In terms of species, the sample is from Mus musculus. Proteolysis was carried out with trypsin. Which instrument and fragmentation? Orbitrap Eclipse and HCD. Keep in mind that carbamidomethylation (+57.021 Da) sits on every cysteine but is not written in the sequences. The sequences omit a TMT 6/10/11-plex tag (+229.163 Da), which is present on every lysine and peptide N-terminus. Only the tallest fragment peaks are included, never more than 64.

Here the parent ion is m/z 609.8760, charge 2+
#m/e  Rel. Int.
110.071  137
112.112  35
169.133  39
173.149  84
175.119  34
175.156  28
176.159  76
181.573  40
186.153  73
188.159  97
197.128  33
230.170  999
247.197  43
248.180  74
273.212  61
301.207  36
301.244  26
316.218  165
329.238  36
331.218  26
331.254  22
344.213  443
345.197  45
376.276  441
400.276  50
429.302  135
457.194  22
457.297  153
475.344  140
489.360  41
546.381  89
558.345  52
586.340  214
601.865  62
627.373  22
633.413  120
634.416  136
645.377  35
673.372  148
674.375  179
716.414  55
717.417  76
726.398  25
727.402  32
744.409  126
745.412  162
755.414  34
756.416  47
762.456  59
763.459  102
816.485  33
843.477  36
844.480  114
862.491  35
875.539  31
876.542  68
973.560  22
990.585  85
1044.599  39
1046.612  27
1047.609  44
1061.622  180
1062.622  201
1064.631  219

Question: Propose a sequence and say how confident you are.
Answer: NLESAVK [99%]

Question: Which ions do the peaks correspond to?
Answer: 230.170: tag ion | 316.218: a1 | 344.213: b1 | 376.276: y1 | 429.302: a2 | 457.297: b2 | 475.344: y2 | 546.381: y3 | 558.345: a3 | 586.340: b3 | 633.413: y4 | 645.377: a4 | 673.372: b4 | 716.414: a5 | 726.398: b5-H2O | 744.409: b5 | 762.456: y5 | 843.477: b6 | 875.539: y6